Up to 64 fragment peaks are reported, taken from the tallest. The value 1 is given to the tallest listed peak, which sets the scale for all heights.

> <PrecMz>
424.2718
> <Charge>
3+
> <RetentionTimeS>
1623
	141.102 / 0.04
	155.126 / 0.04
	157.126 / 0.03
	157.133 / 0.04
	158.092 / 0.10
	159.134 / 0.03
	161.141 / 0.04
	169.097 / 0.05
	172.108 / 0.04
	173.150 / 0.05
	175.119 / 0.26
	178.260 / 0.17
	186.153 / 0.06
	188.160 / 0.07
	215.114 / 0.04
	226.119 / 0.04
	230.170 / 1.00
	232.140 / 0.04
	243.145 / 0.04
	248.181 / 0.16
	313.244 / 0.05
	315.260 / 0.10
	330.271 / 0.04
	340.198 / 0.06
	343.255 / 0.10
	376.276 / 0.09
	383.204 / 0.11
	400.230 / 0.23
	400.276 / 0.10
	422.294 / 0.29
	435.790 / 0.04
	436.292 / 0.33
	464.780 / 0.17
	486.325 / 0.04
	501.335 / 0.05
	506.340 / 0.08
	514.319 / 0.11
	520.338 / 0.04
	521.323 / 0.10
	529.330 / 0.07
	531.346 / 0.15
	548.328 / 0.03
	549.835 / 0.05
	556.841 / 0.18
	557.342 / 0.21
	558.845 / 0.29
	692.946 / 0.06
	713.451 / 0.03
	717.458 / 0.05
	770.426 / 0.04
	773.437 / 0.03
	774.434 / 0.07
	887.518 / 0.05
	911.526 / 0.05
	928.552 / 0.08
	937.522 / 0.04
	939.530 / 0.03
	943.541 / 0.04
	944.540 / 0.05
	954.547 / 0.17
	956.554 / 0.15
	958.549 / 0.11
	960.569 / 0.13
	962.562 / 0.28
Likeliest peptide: [TMT6plex]-IGNK[TMT6plex]PAGR (confidence 99%)
Mods: a TMT 6/10/11-plex tag on the N-terminus and a TMT 6/10/11-plex tag on K4
Calculated mass: 1269.7923 Da
Matched intensity: 43%
Bonds covered: 6 of 7
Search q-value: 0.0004
Protein's organism: Cricetulus griseus
Peaks accounted for:
158.092 y1-NH3
175.119 y1
215.114 y2-NH3
226.119 internal-PAG
230.170 intact tag
232.140 y2
315.260 a1
343.255 b1
383.204 y4-NH3
400.230 y4
400.276 b2
436.292 b4++
464.780 y7++
486.325 a3
514.319 b3
520.338 b6++
529.330 internal-GNK[TMT6plex]
911.526 y7-NH3
928.552 y7

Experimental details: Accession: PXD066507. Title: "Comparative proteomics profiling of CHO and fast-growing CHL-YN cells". The analysed material came from Cricetulus griseus. Conditions of this sample: tmt channels: CHO-K1-IgG cells, CHL-YN-IgG cells, lung tissue (triplicates); fraction: 24. Protease: trypsin. Mass spectrometer Orbitrap Fusion Lumos, fragmentation HCD.